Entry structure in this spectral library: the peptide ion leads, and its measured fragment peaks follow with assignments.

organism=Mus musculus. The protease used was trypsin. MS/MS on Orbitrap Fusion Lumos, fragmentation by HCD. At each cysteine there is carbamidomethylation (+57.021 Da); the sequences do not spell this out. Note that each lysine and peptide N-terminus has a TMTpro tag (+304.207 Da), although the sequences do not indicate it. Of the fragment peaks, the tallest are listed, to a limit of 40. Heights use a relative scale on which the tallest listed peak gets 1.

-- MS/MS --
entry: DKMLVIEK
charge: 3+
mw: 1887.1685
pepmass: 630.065
|peak_mz|Height|Ion|
|-----|-----|-----|
|110.07|0.18||
|136.08|0.15||
|175.12|0.49||
|178.05|0.12||
|178.26|0.17||
|230.17|0.46||
|256.14|0.15||
|287.69|0.29||
|303.18|0.16||
|305.21|0.34|tag ion|
|323.23|0.13||
|388.29|0.22||
|420.24|0.16|b(1)|
|451.32|0.56|y(1)|
|492.30|0.27|b(3)++|
|548.84|0.40|b(4)++|
|580.36|0.25|y(2)|
|598.37|0.39|b(5)++|
|602.37|0.16||
|693.45|0.32|y(3)|
|734.97|0.12|y(7)++|
|777.46|0.14||
|792.51|0.20|y(4)|
|830.01|0.18||
|864.53|0.19||
|864.93|0.31||
|866.03|0.79||
|866.53|1.00||
|866.94|0.13||
|867.44|0.26||
|867.94|0.42||
|903.46|0.20||
|904.43|0.15||
|975.46|0.29||
|1098.60|0.34||
|1101.61|0.44||
|1102.61|0.54||
|1573.93|0.29||
|1575.94|0.26||
|1577.96|0.12||
Est. probability: 99%